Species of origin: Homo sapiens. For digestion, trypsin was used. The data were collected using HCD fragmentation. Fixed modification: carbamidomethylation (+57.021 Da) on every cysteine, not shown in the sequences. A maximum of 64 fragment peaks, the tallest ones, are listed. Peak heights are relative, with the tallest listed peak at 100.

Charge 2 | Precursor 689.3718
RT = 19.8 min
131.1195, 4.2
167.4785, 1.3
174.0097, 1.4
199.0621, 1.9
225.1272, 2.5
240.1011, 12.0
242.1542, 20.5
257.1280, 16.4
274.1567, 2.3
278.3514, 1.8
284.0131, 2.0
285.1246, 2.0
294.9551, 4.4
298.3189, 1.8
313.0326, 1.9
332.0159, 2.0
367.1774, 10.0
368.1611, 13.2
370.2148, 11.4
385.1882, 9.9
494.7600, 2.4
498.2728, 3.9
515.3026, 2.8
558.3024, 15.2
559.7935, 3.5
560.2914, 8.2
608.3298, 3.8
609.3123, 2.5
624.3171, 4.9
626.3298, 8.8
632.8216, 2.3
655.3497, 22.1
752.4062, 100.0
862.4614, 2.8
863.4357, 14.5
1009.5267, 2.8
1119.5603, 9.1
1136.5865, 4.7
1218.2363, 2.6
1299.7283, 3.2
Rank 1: IQQQQPPPGEKK
How sure: strong, 85%
Other possibilities: other (very weak, 15%)
Modified residues: none
Chemical formula: C60H100N18O19
Intensity explained: 28%
Protein's organism: Homo sapiens
Neutral mass: 1376.729 Da
Peak labels:
225.1272 → b2-NH3+
242.1542 → b2+
370.2148 → b3+
385.1882 → int QQQ
498.2728 → b4+
559.7935 → y10-H2O++
560.2914 → y10-NH3++
608.3298 → b5-H2O+
609.3123 → b5-NH3+
624.3171 → y11-NH3++
626.3298 → b5+
862.4614 → y8-H2O+
1119.5603 → y10-NH3+
1136.5865 → y10+